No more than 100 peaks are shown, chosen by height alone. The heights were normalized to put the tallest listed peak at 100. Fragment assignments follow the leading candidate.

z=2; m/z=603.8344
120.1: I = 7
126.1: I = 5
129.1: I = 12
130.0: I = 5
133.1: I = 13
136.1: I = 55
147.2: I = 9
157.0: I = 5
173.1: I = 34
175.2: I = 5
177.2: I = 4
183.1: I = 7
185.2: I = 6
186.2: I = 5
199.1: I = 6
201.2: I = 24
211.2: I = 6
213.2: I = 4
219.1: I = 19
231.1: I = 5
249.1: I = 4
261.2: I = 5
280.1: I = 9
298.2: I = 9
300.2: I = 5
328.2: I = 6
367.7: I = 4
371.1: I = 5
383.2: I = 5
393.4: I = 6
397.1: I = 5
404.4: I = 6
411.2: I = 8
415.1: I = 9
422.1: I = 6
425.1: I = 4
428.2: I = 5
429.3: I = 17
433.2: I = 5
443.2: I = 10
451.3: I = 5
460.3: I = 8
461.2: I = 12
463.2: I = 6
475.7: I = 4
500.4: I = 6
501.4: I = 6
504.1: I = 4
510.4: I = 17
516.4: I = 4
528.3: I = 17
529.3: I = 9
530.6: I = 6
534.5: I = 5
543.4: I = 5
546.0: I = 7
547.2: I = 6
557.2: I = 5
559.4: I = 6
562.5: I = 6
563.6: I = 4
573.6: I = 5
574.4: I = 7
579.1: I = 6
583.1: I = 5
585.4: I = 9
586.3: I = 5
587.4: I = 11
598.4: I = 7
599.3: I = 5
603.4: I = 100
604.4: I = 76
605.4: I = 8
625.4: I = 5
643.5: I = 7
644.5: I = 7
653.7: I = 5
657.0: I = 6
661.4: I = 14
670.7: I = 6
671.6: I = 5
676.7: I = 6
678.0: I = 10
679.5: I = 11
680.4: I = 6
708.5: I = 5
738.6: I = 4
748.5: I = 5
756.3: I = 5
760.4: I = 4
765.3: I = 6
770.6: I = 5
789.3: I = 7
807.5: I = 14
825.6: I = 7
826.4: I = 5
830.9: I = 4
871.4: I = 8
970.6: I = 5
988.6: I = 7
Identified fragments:
* 219.1 = y2 +LS
* 679.5 = y6
* 201.2 = b2 +TV
* 429.3 = b4 +LD
* 528.3 = b5 +V
* 625.4 = b6 +P
* 825.6 = b8 +LS
* 988.6 = b9 +Y
* 451.3 = y4-H2O
* 661.4 = y6-H2O
* 760.4 = y7-H2O
* 183.1 = b2-H2O
* 411.2 = b4-H2O
* 510.4 = b5-H2O
* 807.5 = b8-H2O
* 970.6 = b9-H2O
* 173.1 = a2
* 136.1 = imm. Y
* 680.4 = y6 isotope
* 826.4 = b8 isotope
Candidate: TVLDVPLSYLS
Chance of being right: 99%
Formula: C56H91N11O18; Calculated mass: 1205.6544 Da; Error: -0.1 ppm; Bond coverage: 6 of 10; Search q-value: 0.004; Source protein: Meso-diaminopimelate D-dehydrogenase (Ccel_2533, B8I696); Protein's organism: Ruminiclostridium cellulolyticum; Precursor neutral mass: 1205.654 Da; Order not fixed by the main ion series: T1-V2, L3-D4, L7-S8, L10-S11

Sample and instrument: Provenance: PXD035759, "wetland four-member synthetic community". Sample details: organism: Ruminiclostridium cellulolyticum + Desulfovibrio vulgaris + Methanospirillum hungatei + Methanosaeta concilii; strain: H10 + Hildenborough + JF-1 + GP6; material: cells (quad-culture cell pellet); medium: modified VM medium with 10 g/L cellulose. Proteolysis: trypsin. Instrument used: LTQ Orbitrap Elite. Fragmentation used: HCD. Expect fragment mass errors of up to 0.5 m/z.